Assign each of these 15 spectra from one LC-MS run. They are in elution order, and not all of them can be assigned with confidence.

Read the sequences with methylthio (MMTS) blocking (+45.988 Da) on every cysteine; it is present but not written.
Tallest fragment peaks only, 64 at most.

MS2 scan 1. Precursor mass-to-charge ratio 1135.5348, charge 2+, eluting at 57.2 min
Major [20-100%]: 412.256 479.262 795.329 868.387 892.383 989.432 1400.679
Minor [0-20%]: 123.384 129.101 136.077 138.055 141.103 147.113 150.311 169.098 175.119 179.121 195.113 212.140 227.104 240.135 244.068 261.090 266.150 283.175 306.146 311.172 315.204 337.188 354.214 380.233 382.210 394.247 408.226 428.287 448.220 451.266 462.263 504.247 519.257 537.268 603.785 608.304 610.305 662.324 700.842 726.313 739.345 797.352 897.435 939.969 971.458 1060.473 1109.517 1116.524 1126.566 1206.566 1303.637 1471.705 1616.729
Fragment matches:
| m/z | ion |
|---|---|
| 147.113 | y1 |
| 315.204 | y3 |
| 412.256 | y4 |
| 897.435 | y11 |
| 1109.517 | y13 |
| 1206.566 | y14 |
| 603.785 | y14++ |
| 1303.637 | y15 |
| 1400.679 | y16 |
| 700.842 | y16++ |
| 1471.705 | y17 |
| 939.969 | y22++ |
| 261.090 | b2 |
| 726.313 | b7 |
| 797.352 | b8 |
| 868.387 | b9 |
| 129.101 | y1-H2O |
| 394.247 | y4-H2O |
| 141.103 | int. PA-CO |
| 169.098 | int. PA |
| 195.113 | int. PP |
| 227.104 | int. EP |
| 240.135 | int. PAA |
| 266.150 | int. PPA |
| 311.172 | int. PAAA |
| 337.188 | int. PPAA |
| 382.210 | int. PAAAA |
| 408.226 | int. PPAAA |
| 479.262 | int. PPAAAA |
| 504.247 | int. PPPPN[Deamidated] |
Possible identities:
1. MEEPPAAAAPPPPN[Deamidated]GAGGAGDPPAK via the M+2 peak (80%)
Observed mass: 2269.055 Da (M+2 peak)

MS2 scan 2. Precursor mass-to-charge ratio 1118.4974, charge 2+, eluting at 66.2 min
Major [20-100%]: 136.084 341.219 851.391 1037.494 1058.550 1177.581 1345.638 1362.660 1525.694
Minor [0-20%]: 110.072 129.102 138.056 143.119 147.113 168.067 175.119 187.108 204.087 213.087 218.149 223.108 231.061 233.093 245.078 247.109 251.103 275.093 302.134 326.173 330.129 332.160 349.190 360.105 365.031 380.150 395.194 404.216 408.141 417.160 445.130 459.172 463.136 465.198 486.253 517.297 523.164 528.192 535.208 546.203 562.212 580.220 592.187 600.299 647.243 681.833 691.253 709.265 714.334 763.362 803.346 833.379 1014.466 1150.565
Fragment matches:
| m/z | ion |
|---|---|
| 147.113 | y1 |
| 218.149 | y2 |
| 349.190 | y3 |
| 486.253 | y4 |
| 600.299 | y5 |
| 714.334 | y6 |
| 851.391 | y7 |
| 1037.494 | y9 |
| 1150.565 | y10 |
| 1362.660 | y12 |
| 681.833 | y12++ |
| 763.362 | y13++ |
| 251.103 | b2 |
| 465.198 | b4 |
| 580.220 | b5 |
| 709.265 | b6 |
| 129.102 | y1-H2O |
| 1345.638 | y12-NH3 |
| 233.093 | b2-H2O |
| 332.160 | b3-H2O |
| 562.212 | b5-H2O |
| 691.253 | b6-H2O |
| 223.108 | a2 |
| 187.108 | int. SV |
| 213.087 | int. PD |
| 231.061 | int. DD |
| 245.078 | int. DE |
| 302.134 | int. SVD |
| 326.173 | int. PDL |
| 330.129 | int. VDD |
| 360.105 | int. DDE |
| 408.141 | int. DEY |
| 417.160 | int. SVDD |
| 459.172 | int. VDDE |
| 523.164 | int. DDEY |
| 110.072 | imm H |
Possible identities:
1. YSVDDEYPDLSVHNNHMAK via the M+2 peak (99%)
Protein's organism: Gallus gallus; Observed mass: 2234.980 Da (M+2 peak)

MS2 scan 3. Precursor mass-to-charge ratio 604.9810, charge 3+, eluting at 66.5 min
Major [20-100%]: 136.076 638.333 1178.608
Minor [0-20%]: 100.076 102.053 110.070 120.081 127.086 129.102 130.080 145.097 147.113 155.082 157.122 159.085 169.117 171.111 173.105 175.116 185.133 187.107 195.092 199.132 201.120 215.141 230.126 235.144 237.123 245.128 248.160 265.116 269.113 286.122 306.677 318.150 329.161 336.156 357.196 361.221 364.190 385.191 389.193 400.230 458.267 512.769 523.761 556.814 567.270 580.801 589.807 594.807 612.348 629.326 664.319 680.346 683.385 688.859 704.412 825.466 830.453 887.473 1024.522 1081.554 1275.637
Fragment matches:
| m/z | ion |
|---|---|
| 175.116 | y1 |
| 361.221 | y3 |
| 458.267 | y4 |
| 612.348 | y6 |
| 306.677 | y6++ |
| 683.385 | y7 |
| 830.453 | y8 |
| 887.473 | y9 |
| 1024.522 | y10 |
| 512.769 | y10++ |
| 1081.554 | y11 |
| 1178.608 | y12 |
| 589.807 | y12++ |
| 638.333 | y13++ |
| 688.859 | y14++ |
| 336.156 | b3 |
| 245.128 | y2-NH3 |
| 580.801 | y12-H2O++ |
| 629.326 | y13-H2O++ |
| 680.346 | y14-NH3++ |
| 155.082 | b2-H2O |
| 145.097 | a2 |
| 187.107 | int. VS |
| 237.123 | int. TY-CO |
| 265.116 | int. TY |
| 364.190 | int. TYV |
| 389.193 | int. PPGH |
| 567.270 | int. PGHGFA |
| 110.070 | imm H |
| 120.081 | imm F |
| 136.076 | imm Y |
Possible identities:
1. ATYVTPPGHGFAPGPVSR via the M+2 peak (99%)
Protein's organism: Gallus gallus; Observed mass: 1811.921 Da (M+2 peak)

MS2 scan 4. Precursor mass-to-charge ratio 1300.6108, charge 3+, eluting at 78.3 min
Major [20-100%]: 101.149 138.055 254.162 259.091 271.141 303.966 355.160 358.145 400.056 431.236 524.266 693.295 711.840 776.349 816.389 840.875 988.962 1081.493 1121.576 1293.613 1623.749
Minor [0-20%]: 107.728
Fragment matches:
| m/z | ion |
|---|---|
| 431.236 | y4 |
| 816.389 | y9 |
| 1623.749 | y17 |
| 271.141 | b3 |
| 1293.613 | b12 |
| 711.840 | b13++ |
| 776.349 | b14++ |
| 840.875 | b15++ |
| 524.266 | b10-H2O++ |
| 259.091 | int. EE |
| 355.160 | int. PEQ |
Possible identities:
1. AAQPPVKDEEEVEEEAAVPEQPQAEGPEVGGGVN[Deamidated]GAQR via the M+1 peak (60%)
Observed mass: 3898.811 Da (M+1 peak)

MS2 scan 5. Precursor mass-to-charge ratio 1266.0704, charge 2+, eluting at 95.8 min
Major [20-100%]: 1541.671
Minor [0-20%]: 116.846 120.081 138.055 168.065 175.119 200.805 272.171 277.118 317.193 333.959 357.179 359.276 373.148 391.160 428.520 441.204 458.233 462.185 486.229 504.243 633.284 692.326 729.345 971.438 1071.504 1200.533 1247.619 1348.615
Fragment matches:
| m/z | ion |
|---|---|
| 175.119 | y1 |
| 317.193 | y3 |
| 729.345 | y7 |
| 1071.504 | y11 |
| 1541.671 | y15 |
| 277.118 | b2 |
| 391.160 | b3 |
| 504.243 | b4 |
| 633.284 | b5 |
| 373.148 | b3-H2O |
| 486.229 | b4-H2O |
| 971.438 | b8-H2O |
| 357.179 | int. NLE |
| 120.081 | imm F |
Possible identities:
1. EFNLEENIPEDEPSSAGPEEAAR via the M+1 peak (90%)
Observed mass: 2530.126 Da (M+1 peak)

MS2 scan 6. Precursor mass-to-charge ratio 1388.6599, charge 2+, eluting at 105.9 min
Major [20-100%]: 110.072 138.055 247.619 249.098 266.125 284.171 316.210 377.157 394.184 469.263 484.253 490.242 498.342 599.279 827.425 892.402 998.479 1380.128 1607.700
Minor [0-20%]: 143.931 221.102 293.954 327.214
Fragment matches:
| m/z | ion |
|---|---|
| 284.171 | y2 |
| 484.253 | y4 |
| 599.279 | y5 |
| 266.125 | b2 |
| 394.184 | b3 |
| 249.098 | b2-NH3 |
| 377.157 | b3-NH3 |
| 490.242 | b4-NH3 |
| 110.072 | imm H |
Possible identities:
1. QHQIFEGSLQPDNTYTAFVDAEHK via the M+1 peak (60%)
Observed mass: 2775.305 Da (M+1 peak)

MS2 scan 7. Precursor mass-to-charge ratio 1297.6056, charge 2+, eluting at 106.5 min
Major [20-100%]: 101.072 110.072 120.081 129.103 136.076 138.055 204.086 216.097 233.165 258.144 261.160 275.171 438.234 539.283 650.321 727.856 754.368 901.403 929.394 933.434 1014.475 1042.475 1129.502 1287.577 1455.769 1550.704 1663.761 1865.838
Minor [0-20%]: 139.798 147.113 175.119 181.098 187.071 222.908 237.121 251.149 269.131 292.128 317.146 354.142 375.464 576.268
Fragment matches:
| m/z | ion |
|---|---|
| 147.113 | y1 |
| 275.171 | y2 |
| 438.234 | y3 |
| 539.283 | y4 |
| 754.368 | y6 |
| 1550.704 | y13 |
| 261.160 | b2 |
| 576.268 | b5 |
| 929.394 | b8 |
| 1042.475 | b9 |
| 1129.502 | b10 |
| 129.103 | y1-H2O |
| 258.144 | y2-NH3 |
| 650.321 | y5-NH3 |
| 233.165 | a2 |
| 901.403 | a8 |
| 1287.577 | precursor-H2O++ |
| 187.071 | int. EG |
| 216.097 | int. NT |
| 251.149 | int. HL |
| 292.128 | int. YQ |
| 317.146 | int. SQT |
| 354.142 | int. SEH |
| 101.072 | imm Q |
| 110.072 | imm H |
| 120.081 | imm F |
| 136.076 | imm Y |
Possible identities:
1. LFEGESEHLSSMNTYLSQTYQK via the M+2 peak (90%)
Protein's organism: Gallus gallus; Observed mass: 2593.197 Da (M+2 peak)

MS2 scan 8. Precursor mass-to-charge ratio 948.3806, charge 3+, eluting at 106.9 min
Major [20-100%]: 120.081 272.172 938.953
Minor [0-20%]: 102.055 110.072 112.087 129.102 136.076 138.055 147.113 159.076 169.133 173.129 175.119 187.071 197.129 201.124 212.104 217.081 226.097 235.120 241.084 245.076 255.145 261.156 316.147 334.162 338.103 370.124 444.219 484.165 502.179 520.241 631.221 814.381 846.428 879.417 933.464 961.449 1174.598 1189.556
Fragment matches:
| m/z | ion |
|---|---|
| 175.119 | y1 |
| 272.172 | y2 |
| 444.219 | y4 |
| 814.381 | y7 |
| 961.449 | y8 |
| 1189.556 | y10 |
| 502.179 | b4 |
| 631.221 | b5 |
| 255.145 | y2-NH3 |
| 484.165 | b4-H2O |
| 102.055 | a1 |
| 159.076 | int. AD-CO |
| 187.071 | int. AD |
| 217.081 | int. ED-CO |
| 245.076 | int. ED |
| 112.087 | imm R-NH3 |
| 120.081 | imm F |
Possible identities:
1. ENEEEEDEADFGEEDLFNQQGDPR via the M+2 peak (90%)
Protein's organism: Gallus gallus; Observed mass: 2842.120 Da (M+2 peak)

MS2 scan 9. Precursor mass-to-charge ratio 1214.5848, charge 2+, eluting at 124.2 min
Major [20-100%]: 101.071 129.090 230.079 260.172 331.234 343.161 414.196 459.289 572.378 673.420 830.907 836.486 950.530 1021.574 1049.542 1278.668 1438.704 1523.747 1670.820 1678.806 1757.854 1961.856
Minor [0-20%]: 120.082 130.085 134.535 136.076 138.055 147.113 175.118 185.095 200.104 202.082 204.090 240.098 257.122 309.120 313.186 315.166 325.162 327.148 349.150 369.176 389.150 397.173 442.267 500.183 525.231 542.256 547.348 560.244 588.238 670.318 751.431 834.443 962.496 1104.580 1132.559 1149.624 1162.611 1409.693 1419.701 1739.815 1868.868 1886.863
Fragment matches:
| m/z | ion |
|---|---|
| 147.113 | y1 |
| 331.234 | y3 |
| 459.289 | y4 |
| 572.378 | y5 |
| 673.420 | y6 |
| 836.486 | y7 |
| 950.530 | y8 |
| 1021.574 | y9 |
| 1149.624 | y10 |
| 1278.668 | y11 |
| 1409.693 | y12 |
| 1523.747 | y13 |
| 1670.820 | y14 |
| 1757.854 | y15 |
| 230.079 | b2 |
| 343.161 | b3 |
| 414.196 | b4 |
| 542.256 | b5 |
| 670.318 | b6 |
| 130.085 | y1-NH3 |
| 442.267 | y4-NH3 |
| 1868.868 | y16-NH3 |
| 397.173 | b4-NH3 |
| 525.231 | b5-NH3 |
| 202.082 | a2 |
| 315.166 | a3 |
| 200.104 | int. AQ |
| 257.122 | int. QQ |
| 313.186 | int. LAQ |
| 349.150 | int. SFN |
| 389.150 | int. MEQ |
| 101.071 | imm Q |
| 120.082 | imm F |
| 136.076 | imm Y |
Possible identities:
1. DNLAQQSFNMEQANYTIQALK via the M+1 peak (99%)
Protein's organism: Gallus gallus; Observed mass: 2427.155 Da (M+1 peak)

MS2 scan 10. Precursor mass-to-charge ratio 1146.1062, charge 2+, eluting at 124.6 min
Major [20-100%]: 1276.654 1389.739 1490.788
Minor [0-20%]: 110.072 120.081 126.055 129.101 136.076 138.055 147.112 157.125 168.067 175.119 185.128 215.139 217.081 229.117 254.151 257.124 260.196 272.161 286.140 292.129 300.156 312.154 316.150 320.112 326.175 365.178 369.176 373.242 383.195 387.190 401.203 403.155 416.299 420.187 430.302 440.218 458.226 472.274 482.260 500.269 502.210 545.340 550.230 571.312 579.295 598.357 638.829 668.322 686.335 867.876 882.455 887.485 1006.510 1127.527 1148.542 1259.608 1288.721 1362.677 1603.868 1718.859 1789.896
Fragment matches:
| m/z | ion |
|---|---|
| 147.112 | y1 |
| 416.299 | y3 |
| 545.340 | y4 |
| 887.485 | y7 |
| 1276.654 | y10 |
| 638.829 | y10++ |
| 1389.739 | y11 |
| 1490.788 | y12 |
| 1603.868 | y13 |
| 185.128 | b2 |
| 272.161 | b3 |
| 401.203 | b4 |
| 500.269 | b5 |
| 571.312 | b6 |
| 686.335 | b7 |
| 129.101 | y1-H2O |
| 254.151 | b3-H2O |
| 383.195 | b4-H2O |
| 482.260 | b5-H2O |
| 668.322 | b7-H2O |
| 882.455 | b9-H2O |
| 472.274 | a5 |
| 215.139 | int. LT |
| 217.081 | int. SE |
| 229.117 | int. EV |
| 286.140 | int. VAD |
| 300.156 | int. EVA |
| 316.150 | int. SEV |
| 387.190 | int. SEVA |
| 136.076 | imm Y |
Possible identities:
1. AISEVADLTLPYENLDEIRK via the M+2 peak (99%)
Protein's organism: Gallus gallus; Observed mass: 2290.198 Da (M+2 peak)

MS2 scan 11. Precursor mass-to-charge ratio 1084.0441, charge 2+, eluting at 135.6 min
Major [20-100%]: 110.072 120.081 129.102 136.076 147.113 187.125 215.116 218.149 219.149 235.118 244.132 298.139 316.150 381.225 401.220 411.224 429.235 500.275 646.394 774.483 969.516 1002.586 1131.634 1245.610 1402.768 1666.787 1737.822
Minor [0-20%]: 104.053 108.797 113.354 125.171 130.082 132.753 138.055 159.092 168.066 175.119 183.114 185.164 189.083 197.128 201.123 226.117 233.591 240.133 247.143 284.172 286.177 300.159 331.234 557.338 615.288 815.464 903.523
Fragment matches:
| m/z | ion |
|---|---|
| 147.113 | y1 |
| 218.149 | y2 |
| 331.234 | y3 |
| 646.394 | y6 |
| 774.483 | y7 |
| 903.523 | y8 |
| 1002.586 | y9 |
| 1131.634 | y10 |
| 1402.768 | y13 |
| 1666.787 | y15 |
| 1737.822 | y16 |
| 316.150 | b3 |
| 429.235 | b4 |
| 500.275 | b5 |
| 615.288 | b6 |
| 129.102 | y1-H2O |
| 201.123 | y2-NH3 |
| 298.139 | b3-H2O |
| 411.224 | b4-H2O |
| 286.177 | int. TIA |
| 120.081 | imm F |
Possible identities:
1. DVTIADCGTIEVEKPFAIAK via the M+1 peak (99%)
Observed mass: 2166.074 Da (M+1 peak)

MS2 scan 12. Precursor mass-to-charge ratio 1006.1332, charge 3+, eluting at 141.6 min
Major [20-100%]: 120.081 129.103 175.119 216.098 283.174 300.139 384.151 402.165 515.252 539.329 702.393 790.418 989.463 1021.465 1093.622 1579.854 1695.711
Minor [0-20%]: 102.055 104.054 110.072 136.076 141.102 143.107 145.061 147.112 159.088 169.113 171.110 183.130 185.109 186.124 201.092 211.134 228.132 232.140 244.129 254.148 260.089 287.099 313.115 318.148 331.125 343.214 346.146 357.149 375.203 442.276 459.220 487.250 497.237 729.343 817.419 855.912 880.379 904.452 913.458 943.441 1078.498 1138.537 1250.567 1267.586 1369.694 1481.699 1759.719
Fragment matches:
| m/z | ion |
|---|---|
| 175.119 | y1 |
| 232.140 | y2 |
| 442.276 | y4 |
| 539.329 | y5 |
| 702.393 | y6 |
| 817.419 | y7 |
| 904.452 | y8 |
| 1138.537 | y10 |
| 1267.586 | y11 |
| 880.379 | y15++ |
| 1021.465 | y18++ |
| 1250.567 | y22++ |
| 145.061 | b2 |
| 260.089 | b3 |
| 331.125 | b4 |
| 402.165 | b5 |
| 515.252 | b6 |
| 729.343 | b8 |
| 989.463 | y18-CH4SO++ |
| 313.115 | b4-H2O |
| 384.151 | b5-H2O |
| 497.237 | b6-H2O |
| 1481.699 | b15-H2O |
| 487.250 | a6 |
| 186.124 | int. GK |
| 283.174 | int. PGK |
| 346.146 | int. VDM |
| 102.055 | imm E |
| 104.054 | imm M |
| 120.081 | imm F |
| 136.076 | imm Y |
Possible identities:
1. SGDAAIVDMIPGKPM[Oxidation]CVESFSDYPPLGR via the M+2 peak (65%)
2. SGDAAIVDMIP[Oxidation]GKPMCVESFSDYPPLGR via the M+2 peak (15%)
3. SGDAAIVDMIPGKP[Oxidation]MCVESFSDYPPLGR via the M+2 peak (15%)
Same sequence; the site is what is uncertain.
Observed mass: 3015.378 Da (M+2 peak)

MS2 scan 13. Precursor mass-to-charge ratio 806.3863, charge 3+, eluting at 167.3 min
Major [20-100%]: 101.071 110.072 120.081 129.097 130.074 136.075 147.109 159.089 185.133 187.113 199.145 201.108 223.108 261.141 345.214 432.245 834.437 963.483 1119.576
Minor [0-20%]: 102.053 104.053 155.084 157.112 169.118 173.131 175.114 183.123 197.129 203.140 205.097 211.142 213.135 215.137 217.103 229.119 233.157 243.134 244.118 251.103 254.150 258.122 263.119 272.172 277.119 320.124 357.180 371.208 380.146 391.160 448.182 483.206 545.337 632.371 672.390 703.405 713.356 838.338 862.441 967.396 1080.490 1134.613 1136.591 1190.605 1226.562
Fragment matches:
| m/z | ion |
|---|---|
| 345.214 | y3 |
| 432.245 | y4 |
| 545.337 | y5 |
| 632.371 | y6 |
| 703.405 | y7 |
| 834.437 | y8 |
| 963.483 | y9 |
| 1119.576 | y11 |
| 1190.605 | y12 |
| 205.097 | b2 |
| 448.182 | b4 |
| 838.338 | b7 |
| 1226.562 | b10 |
| 967.396 | b8-H2O |
| 1080.490 | b9-H2O |
| 357.180 | int. AGVE |
| 391.160 | int. QDF |
| 101.071 | imm Q |
| 104.053 | imm M |
| 120.081 | imm F |
Possible identities:
1. FGQDFNEFLQAGVEMASLSPTK via the M+1 peak (95%)
Protein's organism: Gallus gallus; Observed mass: 2416.137 Da (M+1 peak)

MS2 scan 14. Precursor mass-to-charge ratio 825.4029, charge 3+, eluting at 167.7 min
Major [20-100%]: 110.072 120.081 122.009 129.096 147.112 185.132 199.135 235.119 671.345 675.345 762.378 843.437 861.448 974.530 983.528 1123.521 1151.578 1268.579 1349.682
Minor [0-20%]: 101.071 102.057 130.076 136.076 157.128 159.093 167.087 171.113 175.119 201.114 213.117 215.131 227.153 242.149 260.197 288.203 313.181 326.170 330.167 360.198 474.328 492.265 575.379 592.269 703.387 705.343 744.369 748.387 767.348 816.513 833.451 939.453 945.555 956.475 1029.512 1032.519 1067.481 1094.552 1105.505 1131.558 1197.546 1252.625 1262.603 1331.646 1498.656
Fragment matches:
| m/z | ion |
|---|---|
| 147.112 | y1 |
| 260.197 | y2 |
| 474.328 | y4 |
| 575.379 | y5 |
| 816.513 | y7 |
| 945.555 | y8 |
| 1094.552 | y9 |
| 1151.578 | y10 |
| 1252.625 | y11 |
| 1349.682 | y12 |
| 675.345 | y12++ |
| 1498.656 | y13 |
| 235.119 | b2 |
| 592.269 | b5 |
| 705.343 | b6 |
| 762.378 | b7 |
| 861.448 | b8 |
| 974.530 | b9 |
| 1123.521 | b10 |
| 1331.646 | y12-H2O |
| 744.369 | b7-H2O |
| 843.437 | b8-H2O |
| 1105.505 | b10-H2O |
| 833.451 | a8 |
| 171.113 | int. LG |
| 242.149 | int. LQ |
| 326.170 | int. PLD |
| 101.071 | imm Q |
| 110.072 | imm H |
Possible identities:
1. HPLDELGVLCPTGCELQTTLLK via the M+2 peak (99%)
Protein's organism: Gallus gallus; Observed mass: 2473.187 Da (M+2 peak)

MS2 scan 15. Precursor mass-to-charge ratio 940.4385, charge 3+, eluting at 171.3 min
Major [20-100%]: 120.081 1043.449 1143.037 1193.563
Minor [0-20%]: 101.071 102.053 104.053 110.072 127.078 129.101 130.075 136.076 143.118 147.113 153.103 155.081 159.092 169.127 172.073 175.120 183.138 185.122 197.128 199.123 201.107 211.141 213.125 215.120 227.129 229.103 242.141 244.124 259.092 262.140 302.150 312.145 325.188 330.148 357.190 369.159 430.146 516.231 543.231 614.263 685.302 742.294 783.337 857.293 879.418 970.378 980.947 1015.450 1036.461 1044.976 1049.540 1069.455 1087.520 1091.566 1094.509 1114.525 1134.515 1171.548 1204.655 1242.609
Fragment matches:
| m/z | ion |
|---|---|
| 147.113 | y1 |
| 262.140 | y2 |
| 783.337 | y6 |
| 1043.449 | y8 |
| 1171.548 | y9 |
| 980.947 | y15++ |
| 1044.976 | y16++ |
| 1094.509 | y17++ |
| 1143.037 | y18++ |
| 1193.563 | y19++ |
| 302.150 | b3 |
| 129.101 | y1-H2O |
| 1036.461 | y16-NH3++ |
| 1134.515 | y18-NH3++ |
| 516.231 | b5-H2O |
| 879.418 | b15-H2O++ |
| 155.081 | int. GP |
| 197.128 | int. PV |
| 325.188 | int. PVQ |
| 330.148 | int. PMT |
| 101.071 | imm Q |
| 102.053 | imm E |
| 104.053 | imm M |
| 110.072 | imm H |
| 120.081 | imm F |
| 136.076 | imm Y |
Possible identities:
1. FGPMTPVQFYNEHVKPYFNMEDK via the M+1 peak (99%)
Protein's organism: Gallus gallus; Observed mass: 2818.294 Da (M+1 peak)

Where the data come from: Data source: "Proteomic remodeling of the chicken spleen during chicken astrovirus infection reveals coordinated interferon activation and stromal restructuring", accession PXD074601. Origin (species): Gallus gallus. Sample conditions: strain: specific-pathogen-free White Leghorn; material: spleen; time: 4 days post-infection. The digesting enzyme was trypsin. Instrument of acquisition: Q Exactive.